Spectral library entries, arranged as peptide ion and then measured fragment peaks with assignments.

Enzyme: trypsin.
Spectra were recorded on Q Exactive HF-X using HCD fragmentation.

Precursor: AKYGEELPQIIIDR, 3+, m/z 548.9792
101.073 6 imm. Q
102.057 5 imm. E
110.073 7
115.089 26
120.083 36
129.104 38
130.088 5
136.078 12 imm. Y
147.115 11
159.094 18
170.062 9
173.132 9
175.093 5
175.122 48 y1
185.168 6
187.075 5 internal-GE
187.146 7
188.073 7
198.127 9 internal-PQ-CO
199.184 13 internal-II-CO
200.142 14 b2
201.127 12
203.088 8
215.143 6
219.152 26
226.122 46 internal-PQ
227.179 7 internal-II
247.148 10
252.081 5
273.125 8 y2-NH3
288.207 13
290.150 14 y2
296.202 6
300.940 11
316.119 6 internal-GEE
339.208 11 internal-LPQ
350.139 7 internal-YGE
382.211 6
403.236 52 y3
419.250 27 y7-NH3 2+
427.765 44 y7 2+
479.185 9 internal-YGEE
516.322 100 y4
592.271 9
629.407 81 y5
669.313 8
670.406 9
678.318 23 b6
704.368 9
720.370 6
721.361 5
740.442 16 y6-NH3
748.368 6
757.469 22 y6
763.412 8 a7
773.397 6 b7-H2O
782.403 6
783.490 13
791.404 50 b7
836.389 7
851.436 32
854.521 40 y7
1016.518 22 b9
1129.609 6 b10
Conf.: 99%

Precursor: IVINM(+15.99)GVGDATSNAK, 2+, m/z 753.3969
129.104 8 y1-H2O
147.115 8 y1
181.063 4
185.168 73 a2
200.142 4 y2-H2O
213.163 100 b2
218.153 6 y2
228.138 14 internal-IN
230.117 5
258.112 4
262.089 14 internal-NM(+15.99)
300.920 6
304.137 4 internal-M(+15.99)GV
312.182 3
319.111 5 internal-NM(+15.99)G
326.246 9 b3
327.207 4 internal-VIN
332.200 7 y3
375.175 11 internal-INM(+15.99)
390.185 6
415.171 5
418.182 11 internal-NM(+15.99)GV
419.231 15 y4
432.196 4 internal-INM(+15.99)G
440.294 9 b4
474.245 4 internal-VINM(+15.99)
503.272 6
514.238 5
520.279 13 y5
531.268 9
533.754 10 y11 2+
558.772 4 y12-CH4SO 2+
587.330 6 b5
590.776 18 y12 2+
591.321 20 y6
606.805 5
615.319 4 y13-CH4SO 2+
627.323 5 b6-NH3
630.330 5
638.806 6 y13-NH3 2+
644.347 4 b6
647.317 16 y13 2+
696.851 4 y14 2+
706.348 12 y7
721.397 10 p-CH4SO 2+
743.427 3 b7
744.883 4 p-NH3 2+
745.357 4 y8-H2O
763.369 85 y8
825.362 7
862.439 14 y9
903.457 9
919.461 66 y10
1002.498 8 y11-CH4SO
1063.573 5
1066.500 25 y11
1116.543 13 y12-CH4SO
1163.508 4 y12-NH3
1180.543 33 y12
1191.507 4
1229.620 7
1276.597 3 y13-NH3
1292.689 4
1293.629 21 y13
Conf.: 99%

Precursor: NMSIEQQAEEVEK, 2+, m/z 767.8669
104.055 5 imm. M
124.041 8
129.104 7 y1-H2O
130.088 6 y1-NH3
147.115 15 y1
170.095 23
187.147 27
188.041 6
199.183 100
201.127 7
205.067 12
215.142 35
216.101 6
218.099 27 a2
227.179 27
244.168 7
246.094 27 b2
262.143 20
276.161 6 y2
284.201 13
300.927 5
315.117 23 b3-H2O
320.095 15
328.228 5
333.128 9 b3
375.229 14 y3
391.169 7
397.210 5
419.166 5
428.202 8 b4-H2O
504.274 7 y4
543.322 36
622.316 8
633.318 5 y5
654.347 7
655.363 8
671.382 7
704.353 10 y6
710.855 11
735.400 6
786.410 8
787.411 9
832.419 8 y7
887.461 22
888.462 34
892.447 21
960.480 10 y8
986.533 6
987.534 10
988.534 11
991.515 14
1089.521 22 y9
1101.556 9
1102.561 17
1103.559 24
1202.611 10 y10
1206.615 15
1241.622 5
1242.615 13
1243.626 22
1289.640 21 y11
1306.624 16
1307.622 48
1319.704 5
Conf.: 99%